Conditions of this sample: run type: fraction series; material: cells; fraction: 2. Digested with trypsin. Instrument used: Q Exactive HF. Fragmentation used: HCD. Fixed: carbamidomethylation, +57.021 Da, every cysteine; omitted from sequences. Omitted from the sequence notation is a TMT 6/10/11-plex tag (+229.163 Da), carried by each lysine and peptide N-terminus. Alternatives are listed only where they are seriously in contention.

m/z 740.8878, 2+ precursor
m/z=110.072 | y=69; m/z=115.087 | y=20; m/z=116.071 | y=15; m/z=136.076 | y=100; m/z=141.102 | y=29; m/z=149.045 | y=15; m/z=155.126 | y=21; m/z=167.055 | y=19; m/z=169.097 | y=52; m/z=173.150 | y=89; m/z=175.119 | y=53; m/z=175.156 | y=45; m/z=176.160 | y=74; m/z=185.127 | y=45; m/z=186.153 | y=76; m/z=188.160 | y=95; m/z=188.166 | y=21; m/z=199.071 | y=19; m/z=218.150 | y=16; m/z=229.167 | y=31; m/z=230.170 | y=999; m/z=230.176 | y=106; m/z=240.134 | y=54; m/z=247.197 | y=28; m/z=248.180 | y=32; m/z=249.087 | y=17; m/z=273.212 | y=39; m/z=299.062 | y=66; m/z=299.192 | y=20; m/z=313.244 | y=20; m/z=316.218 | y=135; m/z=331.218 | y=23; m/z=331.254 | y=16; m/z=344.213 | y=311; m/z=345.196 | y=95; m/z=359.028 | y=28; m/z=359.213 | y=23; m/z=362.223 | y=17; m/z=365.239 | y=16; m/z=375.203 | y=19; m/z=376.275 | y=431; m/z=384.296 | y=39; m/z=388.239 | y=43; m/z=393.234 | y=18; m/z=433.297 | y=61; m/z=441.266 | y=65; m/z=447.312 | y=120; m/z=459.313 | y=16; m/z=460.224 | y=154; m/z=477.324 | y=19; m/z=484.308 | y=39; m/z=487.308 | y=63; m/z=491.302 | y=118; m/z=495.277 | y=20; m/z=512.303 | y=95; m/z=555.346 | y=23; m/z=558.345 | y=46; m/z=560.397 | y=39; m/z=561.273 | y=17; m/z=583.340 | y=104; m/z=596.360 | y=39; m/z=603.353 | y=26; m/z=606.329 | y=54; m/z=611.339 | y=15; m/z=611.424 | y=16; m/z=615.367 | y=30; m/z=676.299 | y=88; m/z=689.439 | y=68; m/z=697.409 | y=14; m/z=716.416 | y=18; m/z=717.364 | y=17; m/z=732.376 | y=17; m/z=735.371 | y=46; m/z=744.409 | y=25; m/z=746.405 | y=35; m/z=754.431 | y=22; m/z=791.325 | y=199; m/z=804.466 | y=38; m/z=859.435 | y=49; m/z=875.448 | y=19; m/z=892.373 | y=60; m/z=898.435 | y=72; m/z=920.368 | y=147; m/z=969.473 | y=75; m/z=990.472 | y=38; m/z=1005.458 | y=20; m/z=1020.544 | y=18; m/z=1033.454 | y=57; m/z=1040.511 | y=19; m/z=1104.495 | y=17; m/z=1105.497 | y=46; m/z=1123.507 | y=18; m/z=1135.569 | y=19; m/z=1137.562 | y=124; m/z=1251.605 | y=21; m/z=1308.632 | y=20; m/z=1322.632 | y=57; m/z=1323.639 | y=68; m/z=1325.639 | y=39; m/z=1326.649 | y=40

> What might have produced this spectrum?
NPAAYEN(deam)DK (0.99)

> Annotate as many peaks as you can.
230.170 intact tag | 376.275 y1 | 344.213 b1 | 316.218 a1 | 1137.562 y8 | 491.302 y2 | 583.340 b4 | 136.076 immonium Y | 512.303 b3 | 969.473 y6 | 898.435 y5 | 441.266 b2 | 240.134 internal PAA | 606.329 y3 | 1105.497 b8 | 735.371 y4 | 484.308 a3 | 990.472 b7 | 746.405 b5 | 555.346 a4 | 495.277 b3-NH3 | 1040.511 y7 | 875.448 b6 | 732.376 parent-NH3(2+) | 717.364 y4-H2O

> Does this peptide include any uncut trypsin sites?
Missed sites: 0.

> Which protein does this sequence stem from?
Cytochrome b-c1 complex subunit 8 (UQCRQ, O14949), residues 74 to 82.

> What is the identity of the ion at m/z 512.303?
mz=512.303; ion=b3; description=the first 3 residues (NPA), charge 1+

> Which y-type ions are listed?
y1, y2, y3, y4, y5, y6, y7 and y8.